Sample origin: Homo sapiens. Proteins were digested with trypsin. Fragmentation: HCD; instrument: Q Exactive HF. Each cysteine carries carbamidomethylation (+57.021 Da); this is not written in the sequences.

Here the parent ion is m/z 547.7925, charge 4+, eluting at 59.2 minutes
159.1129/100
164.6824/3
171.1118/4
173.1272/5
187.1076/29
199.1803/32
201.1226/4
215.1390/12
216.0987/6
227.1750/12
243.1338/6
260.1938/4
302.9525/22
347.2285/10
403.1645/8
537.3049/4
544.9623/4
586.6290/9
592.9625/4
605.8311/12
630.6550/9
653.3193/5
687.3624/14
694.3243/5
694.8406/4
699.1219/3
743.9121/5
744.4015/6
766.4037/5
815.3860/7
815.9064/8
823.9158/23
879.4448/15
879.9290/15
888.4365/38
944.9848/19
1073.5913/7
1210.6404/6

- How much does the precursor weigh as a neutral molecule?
  From (m/z − 1.00728) × 4 we get 2187.141 Da.

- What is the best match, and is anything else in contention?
  SVILECLYHQNDKQISIK - 99%

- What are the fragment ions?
  159.1129,a2
888.4365,y14++
199.1803,internal-IL-CO
187.1076,b2
823.9158,y13++
944.9848,y15++
879.4448,y14-H2O++
879.9290,y14-NH3++
687.3624,y11++
227.1750,internal-IL
605.8311,y10++
215.1390,internal-LE-CO
347.2285,y3
403.1645,internal-LEC
1073.5913,y9
1210.6404,y10
243.1338,internal-LE
743.9121,y12++
173.1272,internal-IS-CO
537.3049,y9++
260.1938,y2
201.1226,internal-IS

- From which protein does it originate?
  Histone acetyltransferase KAT6A (KAT6A, Q92794), residues 697 to 714.

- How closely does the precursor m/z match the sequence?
  The computed m/z is 547.7912; the error is therefore +2.3 ppm.

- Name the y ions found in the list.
  y2, y3, y9, y10, y11, y12, y13, y14 and y15.

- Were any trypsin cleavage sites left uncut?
  It contains 1, located after K13.